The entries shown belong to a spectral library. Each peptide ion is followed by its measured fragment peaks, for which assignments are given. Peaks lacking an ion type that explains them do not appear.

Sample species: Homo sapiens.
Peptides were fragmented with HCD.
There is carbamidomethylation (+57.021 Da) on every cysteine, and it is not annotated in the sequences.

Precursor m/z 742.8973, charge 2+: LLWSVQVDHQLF
110.071 : 4 [H immonium]
120.081 : 12 [F immonium]
159.091 : 100 [W immonium]
166.086 : 10 [y1]
199.180 : 66 [a2]
227.175 : 29 [b2]
246.123 : 6 [int. WS-CO]
253.093 : 7 [int. DH]
256.107 : 10 [int. WS-H2O]
266.124 : 3 [int. HQ]
274.117 : 12 [int. WS]
279.169 : 3 [y2]
300.169 : 4 [int. LW]
381.151 : 9 [int. DHQ]
407.228 : 3 [y3]
413.255 : 8 [b3]
480.217 : 12 [int. QVDH]
482.277 : 8 [b4-H2O]
494.234 : 4 [int. DHQL]
500.286 : 10 [b4]
544.289 : 13 [y4]
581.342 : 7 [b5-H2O]
621.303 : 4 [y10-NH3++]
659.313 : 13 [y5]
758.381 : 11 [y6]
868.429 : 10 [y7-H2O]
869.415 : 19 [y7-NH3]
886.438 : 14 [y7]
985.506 : 18 [y8]
1054.520 : 3 [y9-H2O]
1055.512 : 8 [y9-NH3]
1072.539 : 38 [y9]
1206.628 : 10 [b10]
1258.613 : 29 [y10]
Match confidence: very strong

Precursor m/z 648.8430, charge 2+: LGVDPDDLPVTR
129.102 : 16 [int. GV-CO]
143.117 : 2 [a2]
157.097 : 3 [int. GV]
171.112 : 15 [b2]
175.119 : 8 [y1]
185.092 : 2 [int. DP-CO]
213.086 : 4 [int. DP]
215.103 : 6 [int. VD]
270.181 : 8 [b3]
272.123 : 12 [int. GVD]
276.169 : 11 [y2]
328.113 : 6 [int. DPD]
385.207 : 25 [b4]
443.139 : 3 [int. DPDD]
456.742 : 32 [y8++]
472.287 : 33 [y4]
514.257 : 9 [y9++]
585.370 : 25 [y5]
700.398 : 13 [y6]
815.419 : 12 [y7]
912.476 : 100 [y8]
1027.505 : 23 [y9]
1126.573 : 2 [y10]
1183.591 : 6 [y11]
Match confidence: very strong

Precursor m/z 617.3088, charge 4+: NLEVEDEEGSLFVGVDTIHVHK
120.081 : 49 [F immonium]
129.102 : 18 [y1-H2O]
147.112 : 11 [y1]
173.128 : 10 [int. SL-CO]
183.113 : 20 [int. SL-H2O]
200.139 : 64 [a2]
201.123 : 25 [int. SL]
211.107 : 14 [b2-NH3]
219.149 : 37 [int. FV-CO]
227.066 : 8 [int. ED-H2O]
228.134 : 60 [b2]
229.117 : 11 [int. EV]
233.164 : 13 [int. LF-CO]
240.134 : 16 [int. GSL-H2O]
245.076 : 22 [int. ED]
247.144 : 16 [int. FV]
258.144 : 8 [int. GSL]
261.159 : 14 [int. LF]
266.161 : 12 [y2-H2O]
284.171 : 26 [y2]
304.165 : 10 [int. FVG]
340.149 : 10 [b3-NH3]
356.108 : 12 [int. EDE-H2O]
357.177 : 45 [b3]
374.119 : 10 [int. EDE]
383.239 : 12 [y3]
405.213 : 8 [int. GSLF]
456.244 : 24 [b4]
473.187 : 8 [int. EVED]
474.766 : 9 [y8++]
494.271 : 12 [y9-H2O++]
503.277 : 81 [y9++]
520.299 : 27 [y4]
543.805 : 8 [y10-H2O++]
552.811 : 69 [y10++]
585.287 : 13 [b5]
626.345 : 71 [y11++]
633.386 : 10 [y5]
682.885 : 17 [y12++]
700.313 : 16 [b6]
726.400 : 9 [y13++]
734.430 : 22 [y6]
745.908 : 7 [y14-H2O++]
746.411 : 8 [y14-H2O++ M+1]
754.913 : 34 [y14++]
810.431 : 10 [y15-H2O++]
812.331 : 10 [b7-NH3]
819.436 : 12 [y15++]
829.353 : 15 [b7]
849.455 : 53 [y7]
948.520 : 12 [y8]
987.537 : 10 [y9-H2O]
1005.546 : 100 [y9]
1084.442 : 15 [b10-H2O]
1102.450 : 8 [b10]
1104.617 : 29 [y10]
1251.681 : 11 [y11]
Match confidence: very strong